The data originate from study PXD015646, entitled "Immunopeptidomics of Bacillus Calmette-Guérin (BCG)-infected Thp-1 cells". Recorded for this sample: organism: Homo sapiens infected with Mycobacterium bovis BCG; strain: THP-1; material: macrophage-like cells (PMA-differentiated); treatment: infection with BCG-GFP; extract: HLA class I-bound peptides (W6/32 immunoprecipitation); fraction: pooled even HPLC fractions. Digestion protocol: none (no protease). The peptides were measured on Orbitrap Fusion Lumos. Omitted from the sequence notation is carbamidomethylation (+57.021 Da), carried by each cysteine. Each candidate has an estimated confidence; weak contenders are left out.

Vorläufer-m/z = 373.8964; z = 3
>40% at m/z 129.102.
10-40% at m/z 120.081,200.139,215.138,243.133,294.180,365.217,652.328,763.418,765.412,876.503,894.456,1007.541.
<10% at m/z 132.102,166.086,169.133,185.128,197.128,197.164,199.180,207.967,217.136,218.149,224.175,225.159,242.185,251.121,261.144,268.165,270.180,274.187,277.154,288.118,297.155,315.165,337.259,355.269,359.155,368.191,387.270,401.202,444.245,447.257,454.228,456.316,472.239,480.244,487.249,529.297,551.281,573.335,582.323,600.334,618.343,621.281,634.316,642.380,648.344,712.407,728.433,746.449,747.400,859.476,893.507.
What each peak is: [(166.086, "y_1"), (294.180, "y_2"), (365.217, "y_3"), (480.244, "y_4"), (551.281, "y_5"), (652.328, "y_6"), (765.412, "y_7"), (893.507, "y_8"), (447.257, "y_8 2+"), (355.269, "b_3"), (277.154, "y_2-NH3"), (634.316, "y_6-H2O"), (747.400, "y_7-H2O"), (337.259, "b_3-H2O"), (169.133, "b_3-H2O 2+"), (199.180, "a_2"), (288.118, "internal TAD"), (315.165, "internal DAK"), (359.155, "internal TADA"), (401.202, "internal LTAD"), (456.316, "internal LKLT"), (120.081, "immonium F")]
Candidate peptides:
1. ILKLTADAKF: 99%
Elemental formula: C53H90N12O14
Mass error: -2.3 ppm
Share of listed intensity explained: 30%
Backbone bonds with an ion: 8 of 9
Order not fixed by the main ion series: none